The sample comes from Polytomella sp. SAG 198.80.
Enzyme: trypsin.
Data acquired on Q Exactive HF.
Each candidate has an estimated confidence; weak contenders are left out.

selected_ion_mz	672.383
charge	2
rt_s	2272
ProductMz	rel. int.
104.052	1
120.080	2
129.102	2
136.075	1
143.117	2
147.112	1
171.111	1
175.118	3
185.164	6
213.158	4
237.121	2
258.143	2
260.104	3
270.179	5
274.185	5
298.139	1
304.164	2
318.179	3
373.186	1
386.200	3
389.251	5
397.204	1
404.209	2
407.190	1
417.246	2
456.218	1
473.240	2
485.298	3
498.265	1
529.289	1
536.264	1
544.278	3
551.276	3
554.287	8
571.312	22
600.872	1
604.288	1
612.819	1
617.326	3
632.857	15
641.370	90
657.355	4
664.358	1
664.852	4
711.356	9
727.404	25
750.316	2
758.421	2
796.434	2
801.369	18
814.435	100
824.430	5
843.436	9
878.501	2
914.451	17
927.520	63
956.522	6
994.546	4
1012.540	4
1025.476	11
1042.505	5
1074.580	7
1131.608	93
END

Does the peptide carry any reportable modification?
Nope.

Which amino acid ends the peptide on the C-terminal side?
The residue is arginine (R).

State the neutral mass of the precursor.
Applying (m/z − 1.00728) × 2 yields 1342.751 Da.

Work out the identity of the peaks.
175.12 y1, 274.19 y2, 571.31 y5, 727.40 y7, 814.44 y8, 927.52 y9, 1074.58 y10, 1131.61 y11, 213.16 b2, 270.18 b3, 417.25 b4, 386.20 y3-NH3, 554.29 y5-NH3, 185.16 a2, 389.25 a4, 258.14 ISG internal, 298.14 PAE internal, 304.16 VGF internal, 318.18 GFI internal, 397.20 VPAE internal, 120.08 imm F

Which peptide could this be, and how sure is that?
LVGFISGVPAEVR [confident]

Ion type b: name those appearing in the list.
b2, b3 and b4.

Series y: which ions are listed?
y1, y2, y5, y7, y8, y9, y10 and y11.